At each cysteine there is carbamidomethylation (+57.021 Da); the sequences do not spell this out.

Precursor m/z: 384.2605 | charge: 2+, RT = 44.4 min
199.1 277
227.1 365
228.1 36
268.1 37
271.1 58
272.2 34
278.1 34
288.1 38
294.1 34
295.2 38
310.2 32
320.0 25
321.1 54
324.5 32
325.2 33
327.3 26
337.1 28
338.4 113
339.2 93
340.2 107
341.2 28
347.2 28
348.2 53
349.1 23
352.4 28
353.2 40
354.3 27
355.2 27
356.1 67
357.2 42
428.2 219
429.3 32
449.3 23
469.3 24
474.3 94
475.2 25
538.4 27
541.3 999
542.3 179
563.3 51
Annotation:
  199.1 a2
  227.1 b2
  272.2 y2
  340.2 b3
  428.2 y4
  429.3 y4 M+1
  541.3 y5
  542.3 y5 M+1
Candidate: IIIGVPR, highly likely, 90%
Mods: none | Elemental formula: C36H66N10O8 | Monoisotopic mass: 766.5065 Da | Matched intensity: 63% | Backbone bonds with an ion: 3 of 6 | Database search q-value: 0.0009 | Species: Trypanosoma cruzi | Precursor neutral mass: 766.506 Da | Order not shown by the fragments: G4-V5, P6-R7

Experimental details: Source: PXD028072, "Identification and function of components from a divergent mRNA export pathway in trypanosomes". The specimen is from Trypanosoma cruzi Dm28c. The sample was digested using trypsin. Acquisition instrument: LTQ Orbitrap XL ETD. Fragment m/z values are accurate only to about 0.5.